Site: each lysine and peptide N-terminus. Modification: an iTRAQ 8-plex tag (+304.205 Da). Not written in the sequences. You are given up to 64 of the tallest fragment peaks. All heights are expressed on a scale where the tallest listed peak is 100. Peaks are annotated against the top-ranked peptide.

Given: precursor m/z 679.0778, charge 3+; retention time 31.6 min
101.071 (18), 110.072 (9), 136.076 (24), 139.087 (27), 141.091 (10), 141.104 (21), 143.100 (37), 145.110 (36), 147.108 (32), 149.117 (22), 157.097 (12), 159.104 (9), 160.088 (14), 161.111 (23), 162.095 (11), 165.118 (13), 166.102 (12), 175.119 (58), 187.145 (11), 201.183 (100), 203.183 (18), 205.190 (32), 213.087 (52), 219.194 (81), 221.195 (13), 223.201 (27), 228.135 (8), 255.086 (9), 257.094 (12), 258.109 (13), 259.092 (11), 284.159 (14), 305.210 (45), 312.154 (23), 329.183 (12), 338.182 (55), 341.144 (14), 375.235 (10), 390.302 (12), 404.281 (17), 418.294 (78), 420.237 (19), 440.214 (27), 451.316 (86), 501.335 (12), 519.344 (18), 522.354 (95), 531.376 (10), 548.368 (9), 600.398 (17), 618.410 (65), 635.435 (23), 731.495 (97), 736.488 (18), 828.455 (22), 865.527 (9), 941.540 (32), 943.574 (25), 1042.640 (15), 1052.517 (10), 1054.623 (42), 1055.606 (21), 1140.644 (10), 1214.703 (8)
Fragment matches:
451.32  y1
522.35  y2
635.44  y3
736.49  y4
865.53  y5
418.29  b1
519.34  b2
618.41  b3
731.50  b4
943.57  b6
1042.64  b7
501.34  b2-H2O
600.40  b3-H2O
390.30  a1
312.15  internal PDV
440.21  internal PDVQ
101.07  imm Q
305.21  whole tag
Sequence: ITVIPDVQETIAK - 99%
Formula: C78[13C]14H159N21[15N]2O27
Calculated monoisotopic mass: 2034.2186 Da
Mass error: -3.5 ppm
Source protein: FAD synthase (A0A3Q1GR78)
Location: 57-69
Species: Acanthochromis polyacanthus
Measured neutral mass: 2034.212 Da

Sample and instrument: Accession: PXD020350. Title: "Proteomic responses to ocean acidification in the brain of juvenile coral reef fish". Sampled organism(s): Acanthochromis polyacanthus. Sample conditions: material: whole brain; time: juvenile, 5 weeks old; extract: protein, tryptic peptides, SCX fractionated; mixed channels: control and elevated CO2 (short-term, long-term, inter-generational) for sensitive and tolerant parental phenotypes. Enzyme used for proteolysis: trypsin. For these measurements the instrument was Q Exactive HF.